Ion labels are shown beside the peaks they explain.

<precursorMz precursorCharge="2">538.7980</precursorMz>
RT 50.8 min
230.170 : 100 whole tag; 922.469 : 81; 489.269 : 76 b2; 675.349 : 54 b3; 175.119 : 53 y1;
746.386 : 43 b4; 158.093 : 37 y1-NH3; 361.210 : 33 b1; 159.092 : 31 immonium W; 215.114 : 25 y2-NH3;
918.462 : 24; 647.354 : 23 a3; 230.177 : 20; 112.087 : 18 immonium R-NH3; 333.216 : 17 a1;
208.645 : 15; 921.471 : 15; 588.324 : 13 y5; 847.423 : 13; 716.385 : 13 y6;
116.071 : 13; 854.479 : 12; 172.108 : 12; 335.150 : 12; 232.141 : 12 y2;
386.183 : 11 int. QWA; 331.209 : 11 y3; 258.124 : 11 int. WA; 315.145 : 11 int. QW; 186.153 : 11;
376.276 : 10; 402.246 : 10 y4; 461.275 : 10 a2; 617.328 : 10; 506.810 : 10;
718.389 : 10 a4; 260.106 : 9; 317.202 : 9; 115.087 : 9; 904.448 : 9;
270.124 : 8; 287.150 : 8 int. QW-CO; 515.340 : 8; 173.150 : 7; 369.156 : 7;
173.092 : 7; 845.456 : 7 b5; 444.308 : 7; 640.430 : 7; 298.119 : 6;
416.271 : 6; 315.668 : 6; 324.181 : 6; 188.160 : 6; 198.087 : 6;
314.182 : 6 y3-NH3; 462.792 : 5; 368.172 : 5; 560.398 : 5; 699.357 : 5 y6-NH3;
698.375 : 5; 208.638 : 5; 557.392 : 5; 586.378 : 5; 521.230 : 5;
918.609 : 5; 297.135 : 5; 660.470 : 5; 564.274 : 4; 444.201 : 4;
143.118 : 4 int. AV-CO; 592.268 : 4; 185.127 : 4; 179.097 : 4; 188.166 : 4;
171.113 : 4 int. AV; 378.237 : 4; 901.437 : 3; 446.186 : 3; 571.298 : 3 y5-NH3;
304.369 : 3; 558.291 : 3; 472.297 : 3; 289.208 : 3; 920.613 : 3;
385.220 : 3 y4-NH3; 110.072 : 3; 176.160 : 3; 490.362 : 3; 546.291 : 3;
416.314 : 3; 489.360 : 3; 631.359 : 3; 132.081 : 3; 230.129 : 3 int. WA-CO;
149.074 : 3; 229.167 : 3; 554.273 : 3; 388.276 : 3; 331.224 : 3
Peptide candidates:
* (tmt)-MQWAVGR	very strong, 99%
Monoisotopic mass: 1075.5800 Da
Mass error: +1.4 ppm
Matched intensity: 56%
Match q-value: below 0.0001
Protein match: Sigma non-opioid intracellular receptor 1 (SIGMAR1, Q99720)
Neutral mass: 1075.581 Da
Residues the ladder does not order: none

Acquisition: Species: Homo sapiens. Conditions of this sample: run type: fraction series; material: cells; fraction: 7. Proteins were subjected to digestion with trypsin. Setup: Q Exactive HF, HCD.